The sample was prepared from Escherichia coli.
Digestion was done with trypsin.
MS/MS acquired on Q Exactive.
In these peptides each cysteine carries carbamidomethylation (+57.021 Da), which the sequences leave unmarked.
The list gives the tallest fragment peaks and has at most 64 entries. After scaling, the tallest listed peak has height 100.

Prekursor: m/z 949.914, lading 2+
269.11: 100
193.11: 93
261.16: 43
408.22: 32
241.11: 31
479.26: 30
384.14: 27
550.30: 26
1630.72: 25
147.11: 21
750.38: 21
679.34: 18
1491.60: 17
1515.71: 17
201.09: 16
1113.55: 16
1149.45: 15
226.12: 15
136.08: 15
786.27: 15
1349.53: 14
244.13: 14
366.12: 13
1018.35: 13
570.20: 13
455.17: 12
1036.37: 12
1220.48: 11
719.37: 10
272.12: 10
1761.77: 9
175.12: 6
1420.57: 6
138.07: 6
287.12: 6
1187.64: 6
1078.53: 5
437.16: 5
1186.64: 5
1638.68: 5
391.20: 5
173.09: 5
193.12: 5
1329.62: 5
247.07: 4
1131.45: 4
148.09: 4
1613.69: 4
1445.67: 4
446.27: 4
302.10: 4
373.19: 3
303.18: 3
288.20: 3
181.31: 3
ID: HMN[+0.9840]ADTDYSIAEAAFNK
How sure: confident, 99%
Other possibilities: none close
PTMs: deamidation on N3
Elemental formula: C81H119N21O30S
Neutral mass: 1897.813 Da
Stretches of unproven order: T6-D7, Y8-S9
Annotated peaks:
136.08,Y immonium
147.11,y1
173.09,int. AE-CO
201.09,int. AE
241.11,a2
244.13,y2-NH3
247.07,int. MN[+0.9840]
261.16,y2
269.11,b2
272.12,int. AEA
302.10,int. N[+0.9840]AD
366.12,b3-H2O
384.14,b3
391.20,y3-NH3
408.22,y3
437.16,b4-H2O
455.17,b4
479.26,y4
550.30,y5
570.20,b5
679.34,y6
750.38,y7
786.27,b7
1018.35,b9-H2O
1036.37,b9
1113.55,y10
1131.45,b10-H2O
1149.45,b10
1220.48,b11
1329.62,y12
1349.53,b12
1420.57,b13
1491.60,b14
1515.71,y14
1613.69,y15-NH3
1630.72,y15
1638.68,b15
1761.77,y16